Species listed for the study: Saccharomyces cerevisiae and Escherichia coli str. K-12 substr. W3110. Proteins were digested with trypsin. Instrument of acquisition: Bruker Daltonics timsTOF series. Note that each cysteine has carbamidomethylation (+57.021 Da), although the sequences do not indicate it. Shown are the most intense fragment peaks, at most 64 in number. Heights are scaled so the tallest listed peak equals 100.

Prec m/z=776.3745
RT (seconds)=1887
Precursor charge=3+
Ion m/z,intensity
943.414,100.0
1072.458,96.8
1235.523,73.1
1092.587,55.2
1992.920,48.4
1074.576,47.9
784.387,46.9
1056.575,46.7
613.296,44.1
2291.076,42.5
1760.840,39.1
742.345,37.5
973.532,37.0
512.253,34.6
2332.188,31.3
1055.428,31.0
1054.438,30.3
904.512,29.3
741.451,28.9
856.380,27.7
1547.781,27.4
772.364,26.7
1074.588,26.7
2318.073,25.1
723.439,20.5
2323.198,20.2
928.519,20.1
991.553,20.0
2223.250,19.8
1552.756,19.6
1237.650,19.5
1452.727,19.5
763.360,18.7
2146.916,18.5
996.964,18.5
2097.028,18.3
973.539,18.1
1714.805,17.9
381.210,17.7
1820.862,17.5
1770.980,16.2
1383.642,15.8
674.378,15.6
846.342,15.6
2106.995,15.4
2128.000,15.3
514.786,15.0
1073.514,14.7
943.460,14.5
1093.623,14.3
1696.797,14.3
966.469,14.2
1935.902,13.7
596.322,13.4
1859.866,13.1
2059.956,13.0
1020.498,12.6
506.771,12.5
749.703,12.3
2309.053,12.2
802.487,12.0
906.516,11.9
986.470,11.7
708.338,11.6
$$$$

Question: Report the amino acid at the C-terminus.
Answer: Lysine, written K.

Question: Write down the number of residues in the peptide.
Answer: Length: 20 residues.

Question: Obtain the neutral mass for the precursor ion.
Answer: First m/z − 1.00728, then × 3: 2326.102 Da.

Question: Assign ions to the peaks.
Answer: 381.210 is y3+ +YAK; 512.253 is y4+ +M; 613.296 is y5+ +T; 742.345 is y6+ +E; 856.380 is y7+ +N; 943.414 is y8+ +S; 1072.458 is y9+ +E; 1235.523 is y10+ +Y; 1020.498 is y17++; 2097.028 is y18+ +G; 741.451 is b7+; 904.512 is b8+ +Y; 991.553 is b9+ +S; 1092.587 is b10+ +T; 1714.805 is b15+; 1054.438 is y9-H2O+; 1055.428 is y9-NH3+; 723.439 is b7-H2O+; 973.532 is b9-H2O+; 1074.588 is b10-H2O+; 1237.650 is b11-H2O+; 784.387 is b14-H2O++; 1696.797 is b15-H2O+

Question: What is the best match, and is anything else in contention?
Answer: ETGIKVIYSTYESNETMYAK
Conf.: very strong

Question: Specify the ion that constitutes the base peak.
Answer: m/z 943.414 corresponds to y8+, i.e. the last 8 residues (SNETMYAK), charge 1+.

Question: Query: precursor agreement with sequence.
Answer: m/z (calc) = 776.3752; error = -0.9 ppm.

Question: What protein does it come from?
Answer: Spermidine/putrescine-binding periplasmic protein (potD, P0AFK9, Escherichia coli), residues 49 to 68.